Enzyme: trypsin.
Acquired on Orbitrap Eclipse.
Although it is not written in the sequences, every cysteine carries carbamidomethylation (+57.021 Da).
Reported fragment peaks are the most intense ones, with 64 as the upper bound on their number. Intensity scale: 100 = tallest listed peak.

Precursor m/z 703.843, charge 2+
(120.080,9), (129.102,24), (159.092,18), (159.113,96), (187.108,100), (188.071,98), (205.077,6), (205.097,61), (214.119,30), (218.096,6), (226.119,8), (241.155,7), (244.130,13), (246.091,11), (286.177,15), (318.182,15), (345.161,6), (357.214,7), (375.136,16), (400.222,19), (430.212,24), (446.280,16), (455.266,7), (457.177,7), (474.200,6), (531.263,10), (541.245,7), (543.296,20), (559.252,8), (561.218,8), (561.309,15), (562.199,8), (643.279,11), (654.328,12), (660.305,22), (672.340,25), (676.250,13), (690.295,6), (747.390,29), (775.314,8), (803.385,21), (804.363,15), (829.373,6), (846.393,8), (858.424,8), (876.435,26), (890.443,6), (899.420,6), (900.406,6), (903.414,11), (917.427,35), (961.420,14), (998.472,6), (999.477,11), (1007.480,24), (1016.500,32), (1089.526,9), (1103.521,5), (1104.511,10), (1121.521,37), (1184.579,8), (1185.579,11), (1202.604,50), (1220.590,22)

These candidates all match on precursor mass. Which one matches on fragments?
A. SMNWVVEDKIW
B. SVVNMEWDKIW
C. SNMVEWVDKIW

Option B. A count of matched b and y ions gives 7 for A, 17 for B and 7 for C.

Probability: 0.99
Identified fragments: 159.092 is imm W, 159.113 is a(2), 187.108 is b(2), 205.097 is y(1), 214.119 is internal-VN, 218.096 is internal-NM-28, 244.130 is internal-DK, 246.091 is internal-NM, 286.177 is b(3), 318.182 is y(2), 345.161 is internal-VNM, 357.214 is internal-DKI, 375.136 is internal-NME, 400.222 is b(4), 430.212 is y(6)-17^2, 446.280 is y(3), 531.263 is b(5), 543.296 is y(4)-18, 561.218 is internal-NMEW, 561.309 is y(4), 562.199 is internal-MEWD, 643.279 is b(6)-17, 660.305 is b(6), 747.390 is y(5), 829.373 is b(7)-17, 846.393 is b(7), 858.424 is y(6)-18, 876.435 is y(6), 961.420 is b(8), 1007.480 is y(7), 1089.526 is b(9), 1103.521 is y(8)-18, 1104.511 is y(8)-17, 1121.521 is y(8), 1184.579 is b(10)-18, 1185.579 is b(10)-17, 1202.604 is b(10), 1220.590 is y(9)